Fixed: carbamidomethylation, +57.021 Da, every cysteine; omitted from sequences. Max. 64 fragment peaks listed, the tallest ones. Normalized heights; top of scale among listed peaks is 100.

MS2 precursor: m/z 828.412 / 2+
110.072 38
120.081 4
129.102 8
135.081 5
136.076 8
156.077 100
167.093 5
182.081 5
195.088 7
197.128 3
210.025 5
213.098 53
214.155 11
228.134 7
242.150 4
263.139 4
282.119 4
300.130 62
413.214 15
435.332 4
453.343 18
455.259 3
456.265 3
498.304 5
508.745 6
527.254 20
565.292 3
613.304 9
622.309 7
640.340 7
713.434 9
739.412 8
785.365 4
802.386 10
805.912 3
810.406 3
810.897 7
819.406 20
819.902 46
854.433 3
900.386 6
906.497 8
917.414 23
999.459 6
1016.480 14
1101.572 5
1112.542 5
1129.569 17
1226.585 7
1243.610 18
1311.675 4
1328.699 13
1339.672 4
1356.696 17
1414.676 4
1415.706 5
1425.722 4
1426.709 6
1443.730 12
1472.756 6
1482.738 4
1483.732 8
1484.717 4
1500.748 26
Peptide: QITGRMDDVINISGH, 99%
Intensity explained: 84% | Cleavages seen: 9 of 14 | Protein: Acetyl-coenzyme A synthetase 2-like, mitochondrial (ACSS1, Q9NUB1) | Location: 544-558 | Organism: Homo sapiens | Precursor neutral mass: 1654.809 Da
Matched peaks: 110.07 -> imm. H, 156.08 -> y1, 195.09 -> y2-18, 213.10 -> y2, 214.16 -> a2, 228.13 -> int IN, 242.15 -> b2, 282.12 -> y3-18, 300.13 -> y3, 413.21 -> y4, 508.75 -> b9^2, 527.25 -> y5, 565.29 -> b10^2, 613.30 -> b11-18^2, 622.31 -> b11^2, 640.34 -> y6, 739.41 -> y7, 785.37 -> b7-17, 802.39 -> b7, 819.41 -> p-18^2, 819.90 -> p-17^2, 854.43 -> y8, 900.39 -> b8-17, 917.41 -> b8, 999.46 -> b9-17, 1016.48 -> b9, 1101.57 -> a10, 1112.54 -> b10-17, 1129.57 -> b10, 1226.59 -> b11-17, 1243.61 -> b11, 1328.70 -> a12, 1339.67 -> b12-17, 1356.70 -> b12, 1414.68 -> y13, 1425.72 -> b13-18, 1426.71 -> b13-17, 1443.73 -> b13, 1472.76 -> a14, 1482.74 -> b14-18, 1483.73 -> b14-17, 1500.75 -> b14

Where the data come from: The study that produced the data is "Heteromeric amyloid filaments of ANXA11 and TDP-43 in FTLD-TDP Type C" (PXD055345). Taxon: Homo sapiens. Digestion of the proteins employed chymotrypsin. Note that the data were acquired on Q Exactive Plus with HCD fragmentation.